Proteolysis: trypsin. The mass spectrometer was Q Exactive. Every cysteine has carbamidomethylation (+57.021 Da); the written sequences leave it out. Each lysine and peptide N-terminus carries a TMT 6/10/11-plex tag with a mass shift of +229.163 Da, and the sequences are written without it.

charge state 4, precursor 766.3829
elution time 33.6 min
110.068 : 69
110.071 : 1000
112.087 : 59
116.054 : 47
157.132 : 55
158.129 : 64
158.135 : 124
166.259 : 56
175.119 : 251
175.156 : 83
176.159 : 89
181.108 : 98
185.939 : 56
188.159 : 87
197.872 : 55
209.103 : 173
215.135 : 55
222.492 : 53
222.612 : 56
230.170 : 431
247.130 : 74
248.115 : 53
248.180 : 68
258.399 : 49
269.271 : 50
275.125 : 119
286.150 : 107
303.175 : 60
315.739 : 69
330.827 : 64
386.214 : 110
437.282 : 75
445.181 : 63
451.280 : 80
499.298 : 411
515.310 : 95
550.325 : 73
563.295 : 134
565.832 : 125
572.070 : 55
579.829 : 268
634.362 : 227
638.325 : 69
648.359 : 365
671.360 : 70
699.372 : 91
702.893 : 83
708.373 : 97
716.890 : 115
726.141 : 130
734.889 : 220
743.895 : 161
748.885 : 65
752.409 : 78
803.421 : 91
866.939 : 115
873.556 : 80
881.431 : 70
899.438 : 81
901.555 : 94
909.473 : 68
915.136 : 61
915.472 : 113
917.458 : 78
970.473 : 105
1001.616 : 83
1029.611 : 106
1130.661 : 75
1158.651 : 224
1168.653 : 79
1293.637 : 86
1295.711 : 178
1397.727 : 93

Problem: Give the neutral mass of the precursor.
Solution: From (m/z − 1.00728) × 4 we get 3061.502 Da.

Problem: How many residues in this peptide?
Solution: Residue count: 20.

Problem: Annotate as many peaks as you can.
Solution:
175.119  y1
303.175  y2
563.295  y4
901.555  b4
451.280  b4^2
1029.611  b5
515.310  b5^2
1158.651  b6
579.829  b6^2
1295.711  b7
648.359  b7^2
716.890  b8^2
752.409  b9^2
866.939  b12^2
286.150  y2-17
386.214  y3-64
499.298  y4-64
708.373  b8-17^2
743.895  b9-17^2
873.556  a4
1001.616  a5
1130.661  a6
181.108  internal-HA-28
209.103  internal-HA
247.130  internal-HH-28
275.125  internal-HH
110.071  immonium H
112.087  immonium R-17
230.170  intact tag

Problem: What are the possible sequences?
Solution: AKNEQEHHAGGDS[Phospho]QKDIM[Oxidation]QR, 99%

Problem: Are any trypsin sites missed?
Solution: Number missed: 2, directly after K2 and K15.

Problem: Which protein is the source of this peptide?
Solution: N-acetylgalactosaminyltransferase 7 (GALNT7, Q86SF2), residues 91 to 110.

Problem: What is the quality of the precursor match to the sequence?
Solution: By calculation the m/z is 766.3825, which means an error of +0.5 ppm.